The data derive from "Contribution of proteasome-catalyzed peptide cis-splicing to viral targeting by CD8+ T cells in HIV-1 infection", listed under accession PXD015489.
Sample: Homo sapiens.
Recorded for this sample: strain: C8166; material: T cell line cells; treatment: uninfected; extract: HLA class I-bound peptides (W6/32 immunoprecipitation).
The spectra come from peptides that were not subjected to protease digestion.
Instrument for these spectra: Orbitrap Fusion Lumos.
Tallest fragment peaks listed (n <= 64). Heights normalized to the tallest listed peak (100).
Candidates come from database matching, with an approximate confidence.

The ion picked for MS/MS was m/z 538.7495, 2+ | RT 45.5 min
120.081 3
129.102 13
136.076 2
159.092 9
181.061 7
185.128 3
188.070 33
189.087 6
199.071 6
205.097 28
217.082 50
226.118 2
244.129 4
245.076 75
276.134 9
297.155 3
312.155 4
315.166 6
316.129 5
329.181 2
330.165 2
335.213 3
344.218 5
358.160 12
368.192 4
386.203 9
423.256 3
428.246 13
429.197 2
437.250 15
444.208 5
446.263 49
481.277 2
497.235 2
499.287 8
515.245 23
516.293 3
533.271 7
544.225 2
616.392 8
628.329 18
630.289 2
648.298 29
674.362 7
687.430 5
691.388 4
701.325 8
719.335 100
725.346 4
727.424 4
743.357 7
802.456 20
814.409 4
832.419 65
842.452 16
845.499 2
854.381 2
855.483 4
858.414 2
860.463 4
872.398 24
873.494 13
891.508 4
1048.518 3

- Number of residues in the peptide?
  Residue count: 9.

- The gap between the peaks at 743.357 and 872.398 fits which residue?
  That is a gap of 129.041, so it matches glutamate (E) (residue mass 129.043).

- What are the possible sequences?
  #1 DEIADKAEW (prob. 99%)

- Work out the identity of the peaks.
  719.335 [y6], 245.076 [b2], 832.419 [y7], 217.082 [a2], 648.298 [y5], 205.097 [y1], 872.398 [b8], 358.160 [b3], 386.203 [internal ADKA], 159.092 [imm. W], 701.325 [y6-H2O], 533.271 [y4], 743.357 [b7], 315.166 [internal ADK], 444.208 [internal DKAE], 316.129 [y2-H2O], 244.129 [internal DK], 814.409 [y7-H2O], 725.346 [b7-H2O], 185.128 [internal IA], 429.197 [b4], 329.181 [internal KAE], 854.381 [b8-H2O], 330.165 [a3], 544.225 [b5], 630.289 [y5-H2O]

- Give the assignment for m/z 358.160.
  The m/z 358.160 peak is b3, meaning the first 3 residues (DEI), charge 1+.

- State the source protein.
  Transport and Golgi organization protein 6 homolog (TANGO6, Q9C0B7), residues 75 to 83.

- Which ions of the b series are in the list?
  b2, b3, b4, b5, b7 and b8.

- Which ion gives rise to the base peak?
  Peak at m/z 719.335, assigned y6: the last 6 residues (ADKAEW), charge 1+.